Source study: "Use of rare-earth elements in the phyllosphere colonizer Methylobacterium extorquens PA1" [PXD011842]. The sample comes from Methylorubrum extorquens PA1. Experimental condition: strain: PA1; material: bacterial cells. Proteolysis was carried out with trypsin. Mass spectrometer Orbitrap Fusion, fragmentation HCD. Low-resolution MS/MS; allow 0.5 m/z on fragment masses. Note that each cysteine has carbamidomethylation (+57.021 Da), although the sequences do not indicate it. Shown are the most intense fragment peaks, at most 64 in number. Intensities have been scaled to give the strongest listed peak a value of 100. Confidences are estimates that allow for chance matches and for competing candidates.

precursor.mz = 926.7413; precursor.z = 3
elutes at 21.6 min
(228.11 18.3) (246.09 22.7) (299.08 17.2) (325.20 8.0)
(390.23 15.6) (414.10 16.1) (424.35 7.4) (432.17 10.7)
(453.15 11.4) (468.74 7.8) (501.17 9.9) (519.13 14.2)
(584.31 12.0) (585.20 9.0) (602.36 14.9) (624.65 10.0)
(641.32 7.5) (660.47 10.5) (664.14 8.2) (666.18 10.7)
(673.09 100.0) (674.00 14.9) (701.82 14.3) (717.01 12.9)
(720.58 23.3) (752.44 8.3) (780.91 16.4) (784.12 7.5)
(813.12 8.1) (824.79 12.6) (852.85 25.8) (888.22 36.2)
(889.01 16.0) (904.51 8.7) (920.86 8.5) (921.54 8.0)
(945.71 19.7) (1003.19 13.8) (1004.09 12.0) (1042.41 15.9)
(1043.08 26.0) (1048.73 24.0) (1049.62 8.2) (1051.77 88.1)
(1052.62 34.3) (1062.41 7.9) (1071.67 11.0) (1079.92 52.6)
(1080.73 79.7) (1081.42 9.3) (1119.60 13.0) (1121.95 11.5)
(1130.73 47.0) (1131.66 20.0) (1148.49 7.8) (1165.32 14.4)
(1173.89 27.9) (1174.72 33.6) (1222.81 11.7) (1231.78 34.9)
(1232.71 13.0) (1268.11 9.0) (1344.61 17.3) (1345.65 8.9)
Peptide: not identified
Precursor neutral mass: 2777.202 Da